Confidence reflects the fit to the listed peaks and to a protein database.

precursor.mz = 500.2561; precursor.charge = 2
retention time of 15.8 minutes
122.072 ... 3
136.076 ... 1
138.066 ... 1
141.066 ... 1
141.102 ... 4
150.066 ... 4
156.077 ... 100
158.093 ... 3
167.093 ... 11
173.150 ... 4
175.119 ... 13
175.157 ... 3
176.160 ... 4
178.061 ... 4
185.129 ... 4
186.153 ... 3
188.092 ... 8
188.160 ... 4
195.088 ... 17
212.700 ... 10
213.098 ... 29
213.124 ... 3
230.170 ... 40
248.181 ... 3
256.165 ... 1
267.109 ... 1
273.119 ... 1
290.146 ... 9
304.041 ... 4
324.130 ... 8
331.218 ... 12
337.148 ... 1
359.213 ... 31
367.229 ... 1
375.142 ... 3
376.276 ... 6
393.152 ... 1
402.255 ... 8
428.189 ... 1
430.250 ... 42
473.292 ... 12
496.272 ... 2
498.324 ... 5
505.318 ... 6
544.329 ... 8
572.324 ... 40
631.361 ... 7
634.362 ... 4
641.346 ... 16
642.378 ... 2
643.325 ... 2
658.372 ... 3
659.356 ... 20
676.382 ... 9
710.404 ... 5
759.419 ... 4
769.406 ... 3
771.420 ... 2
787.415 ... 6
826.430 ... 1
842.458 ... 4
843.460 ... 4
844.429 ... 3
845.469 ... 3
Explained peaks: 138.07: y1-H2O, 156.08: y1, 195.09: y2-H2O, 213.10: y2, 230.17: whole tag, 273.12: SQG internal, 324.13: y3-NH3, 331.22: a1, 359.21: b1, 402.26: a2, 428.19: y4, 430.25: b2, 473.29: a3, 544.33: a4, 572.32: b4, 631.36: a5, 641.35: b5-H2O, 659.36: b5, 759.42: a6, 769.41: b6-H2O, 787.42: b6, 826.43: b7-H2O, 844.43: b7
Peptide: [+229.1629]-EAAASQGH
Conf.: 99%
Modifications: a TMT 6/10/11-plex tag on the N-terminus
Error: -0.8 ppm
Bonds covered: 6 of 7
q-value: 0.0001
Residues whose order the peaks leave open: none

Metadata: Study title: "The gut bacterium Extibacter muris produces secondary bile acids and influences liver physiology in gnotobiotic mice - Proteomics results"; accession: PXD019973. Organism of origin: Mus musculus. Sample details: material: liver. The proteins underwent trypsin digestion. Data were collected on Q Exactive HF.